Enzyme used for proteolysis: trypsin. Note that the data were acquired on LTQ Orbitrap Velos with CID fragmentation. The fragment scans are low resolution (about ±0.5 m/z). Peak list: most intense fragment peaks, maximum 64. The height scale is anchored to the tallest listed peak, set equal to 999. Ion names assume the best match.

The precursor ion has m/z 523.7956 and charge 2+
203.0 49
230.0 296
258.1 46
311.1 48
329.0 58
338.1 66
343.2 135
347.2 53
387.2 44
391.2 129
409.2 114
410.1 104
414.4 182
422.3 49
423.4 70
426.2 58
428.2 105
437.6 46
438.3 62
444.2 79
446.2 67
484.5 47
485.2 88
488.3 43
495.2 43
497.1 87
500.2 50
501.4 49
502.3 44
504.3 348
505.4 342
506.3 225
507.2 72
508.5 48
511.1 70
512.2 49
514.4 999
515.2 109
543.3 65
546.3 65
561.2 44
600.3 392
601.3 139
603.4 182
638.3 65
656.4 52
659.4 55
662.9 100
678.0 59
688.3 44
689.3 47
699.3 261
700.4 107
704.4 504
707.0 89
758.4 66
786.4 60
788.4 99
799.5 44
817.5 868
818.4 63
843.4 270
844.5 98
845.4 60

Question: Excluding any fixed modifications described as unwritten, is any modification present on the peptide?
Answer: Modifications to report: none.

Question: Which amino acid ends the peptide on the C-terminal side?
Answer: Arginine (R).

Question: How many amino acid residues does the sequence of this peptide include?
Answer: 9 amino acid residues.

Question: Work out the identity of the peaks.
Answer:
b2	230.0
b3	343.2
y3	391.2
y7^2+	409.2
b4-H2O	426.2
b4	444.2
y4	504.3
precursor-H2O^2+	514.4
b5	543.3
y5	603.4
b6-H2O	638.3
b6	656.4
y6	704.4
y7-H2O	799.5
y7	817.5
y7 M+1	818.4

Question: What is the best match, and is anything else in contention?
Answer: TQLTVLTDR (confidence 99%)

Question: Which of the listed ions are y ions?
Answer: y3, y4, y5, y6 and y7.

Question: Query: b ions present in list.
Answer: b2, b3, b4, b5 and b6.

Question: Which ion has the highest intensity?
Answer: At m/z 514.4: precursor-H2O^2+, corresponding to the whole peptide after loss of water.

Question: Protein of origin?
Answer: Alpha-mannosidase (MAN2B1, A0A8D1TJ83), residues 800 to 808 (shared; other genes: 12).